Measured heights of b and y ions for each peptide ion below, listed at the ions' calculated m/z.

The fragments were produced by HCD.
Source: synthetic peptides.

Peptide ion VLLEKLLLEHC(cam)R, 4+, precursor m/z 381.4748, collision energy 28
175.12 10 y1
213.16 17 b2
236.61 23 y3²⁺
301.13 5 y4²⁺
326.24 2 b3
335.15 28 y2
356.87 6 y8³⁺
357.67 22 y5²⁺
399.89 5 y9³⁺
414.21 27 y6²⁺
437.58 88 y10³⁺
470.76 38 y7²⁺
472.21 60 y3
475.27 64 y11³⁺
534.80 89 y8²⁺
599.32 100 y9²⁺
601.25 74 y4
655.87 51 y10²⁺
714.34 60 y5
827.42 52 y6
940.50 40 y7
1068.60 2 y8

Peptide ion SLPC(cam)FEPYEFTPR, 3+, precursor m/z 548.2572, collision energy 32
175.12 40 y1
201.12 100 b2
272.17 16 y2
373.22 9 y3
455.23 6 y7²⁺
520.29 47 y4
649.33 40 y5
721.82 7 y11²⁺
812.39 6 y6
831.37 7 b7
909.45 33 y7
1038.49 9 y8
1185.56 12 y9
1345.59 9 y10

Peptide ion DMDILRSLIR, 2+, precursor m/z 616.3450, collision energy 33
175.12 46 y1
247.07 8 b2
288.20 2 y2
322.71 2 y5²⁺
362.10 24 b3
379.26 3 y6²⁺
401.29 2 y3
435.80 72 y7²⁺
475.19 5 b4
488.32 8 y4
493.31 6 y8²⁺
558.83 100 y9²⁺
644.42 2 y5
744.37 4 b6
757.50 2 y6
944.49 8 b8
1057.57 17 b9

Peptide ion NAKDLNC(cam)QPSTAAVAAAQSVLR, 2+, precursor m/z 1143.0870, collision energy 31
175.12 13 y1
429.21 15 b4
542.29 11 b5
656.34 10 b6
673.40 9 y6
744.44 9 y7
815.47 17 y8
816.37 7 b7
914.54 8 y9
944.43 21 b8
985.58 12 y10
1050.55 23 y20²⁺
1056.62 11 y11
1086.07 7 y21²⁺
1244.70 5 y13
1341.75 100 y14
1469.81 16 y15
1470.70 6 b14
1629.84 18 y16
1856.96 8 y18
1971.99 16 y19

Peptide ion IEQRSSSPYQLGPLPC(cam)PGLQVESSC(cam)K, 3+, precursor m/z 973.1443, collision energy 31
147.11 4 y1
243.13 5 b2
307.14 6 y2
394.18 5 y3
443.22 5 b8²⁺
481.21 13 y4
524.76 7 b9²⁺
527.29 5 b4
552.77 26 y10²⁺
588.79 25 b10²⁺
610.25 14 y5
614.33 3 b5
632.79 9 y11²⁺
645.33 11 b11²⁺
673.84 14 b12²⁺
681.31 58 y12²⁺
701.36 6 b6
709.32 13 y6
722.36 8 b13²⁺
737.86 3 y13²⁺
778.91 3 b14²⁺
786.38 8 y14²⁺
788.39 33 b7
814.89 5 y15²⁺
837.38 14 y7
885.44 2 b8
950.46 11 y8
1007.48 7 y9
1048.51 20 b9
1065.52 4 y19²⁺
1104.54 98 y10
1176.56 34 b10
1264.57 10 y11
1289.65 28 b11
1346.67 50 b12
1361.62 100 y12
1474.70 4 y13
1556.81 20 b14
1571.76 14 y14
1628.78 14 y15

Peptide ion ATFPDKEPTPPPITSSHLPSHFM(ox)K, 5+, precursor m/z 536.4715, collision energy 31
147.11 14 y1
173.09 39 b2
294.15 8 y2
381.68 30 y6²⁺
438.23 6 y7²⁺
441.22 16 y3
443.72 6 b8²⁺
494.24 14 b9²⁺
499.92 17 y13³⁺
506.76 6 y8²⁺
532.27 58 y14³⁺
550.27 21 y9²⁺
564.62 90 y15³⁺
578.28 6 y4
591.30 7 b11²⁺
593.79 13 y10²⁺
644.31 35 y11²⁺
665.31 7 y5
700.85 14 y12²⁺
749.38 73 y13²⁺
762.36 100 y6
789.38 34 b7
797.91 75 y14²⁺
846.43 29 y15²⁺
875.44 13 y7
987.48 8 b9
1012.50 5 y8

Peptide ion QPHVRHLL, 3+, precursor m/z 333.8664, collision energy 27
132.10 100 y1
245.19 32 y2
269.68 12 y4²⁺
378.21 17 b6²⁺
382.24 11 y3
387.74 78 y6²⁺
434.75 58 b7²⁺
436.27 17 y7²⁺
538.35 52 y4
637.41 44 y5
774.47 15 y6

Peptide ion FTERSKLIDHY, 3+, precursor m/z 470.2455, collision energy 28
182.08 67 y1
249.12 5 b2
319.14 13 y2
330.67 5 y5²⁺
375.20 5 b6²⁺
431.74 18 b7²⁺
434.17 12 y3
516.29 7 y8²⁺
545.80 6 b9²⁺
547.25 23 y4
580.81 39 y9²⁺
614.33 46 b10²⁺
621.30 33 b5
631.33 100 y10²⁺
660.34 14 y5
749.39 13 b6
862.48 4 b7

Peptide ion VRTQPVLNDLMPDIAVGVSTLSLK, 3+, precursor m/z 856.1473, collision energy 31
147.11 9 y1
341.21 4 b6²⁺
347.23 10 y3
397.75 5 b7²⁺
485.28 23 b4
512.28 46 b9²⁺
544.34 6 y11²⁺
561.36 4 y5
568.82 16 b10²⁺
634.34 9 b11²⁺
648.39 25 y6
650.38 38 y13²⁺
681.40 21 b6
715.90 9 y14²⁺
740.38 8 b13²⁺
747.46 13 y7
794.49 18 b7
796.93 5 b14²⁺
804.48 91 y8
832.45 10 b15²⁺
903.55 49 y9
974.59 48 y10
1023.56 72 b9
1087.67 15 y11
1136.64 47 b10
1202.70 14 y12
1267.68 100 b11
1299.75 96 y13
1430.79 10 y14

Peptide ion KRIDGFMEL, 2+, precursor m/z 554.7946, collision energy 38
132.10 61 y1
261.14 5 y2
285.20 6 b2
359.21 8 b6²⁺
398.29 4 b3
424.73 6 b7²⁺
513.31 44 b4
570.34 24 b5
717.40 100 b6
848.44 64 b7
977.49 35 b8

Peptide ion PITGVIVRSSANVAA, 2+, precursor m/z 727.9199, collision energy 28
161.09 19 y2
211.14 30 b2
260.16 11 y3
312.19 15 b3
369.21 13 b4
468.28 22 b5
598.34 100 b12²⁺
647.88 67 b13²⁺
683.40 52 b14²⁺
775.41 9 y8
874.47 8 y9
987.56 33 y10
1143.65 12 y12
1195.68 11 b12
1244.70 46 y13

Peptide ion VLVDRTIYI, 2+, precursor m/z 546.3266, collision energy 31
132.10 10 y1
213.16 24 b2
295.17 21 y2
312.23 1 b3
342.71 1 b6²⁺
583.36 2 b5
665.40 6 y5
684.40 12 b6
780.43 22 y6
797.49 38 b7
879.49 100 y7
960.55 17 b8
992.58 23 y8

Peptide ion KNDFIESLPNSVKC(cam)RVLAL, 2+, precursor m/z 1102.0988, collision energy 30
243.15 4 b2
358.17 14 b3
505.24 10 b4
571.39 4 y5
618.32 17 b5
731.42 14 y6
747.37 17 b6
834.40 10 b7
859.52 19 y7
894.96 6 b15²⁺
923.52 6 y16²⁺
944.49 12 b16²⁺
947.48 38 b8
981.03 8 y17²⁺
1001.03 29 b17²⁺
1036.55 29 b18²⁺
1038.05 12 y18²⁺
1159.66 6 y10
1256.71 100 y11
1369.80 11 y12
1456.83 14 y13
1585.87 4 y14

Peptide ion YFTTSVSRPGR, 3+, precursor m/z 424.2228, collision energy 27
175.12 5 y1
232.14 1 y2
243.15 1 y4²⁺
286.67 1 y5²⁺
311.14 4 b2
329.19 3 y3
336.20 1 y6²⁺
379.72 4 y7²⁺
412.19 1 b3
430.24 13 y8²⁺
480.76 100 y9²⁺
554.30 43 y10²⁺
572.33 1 y5
758.43 1 y7
859.47 1 y8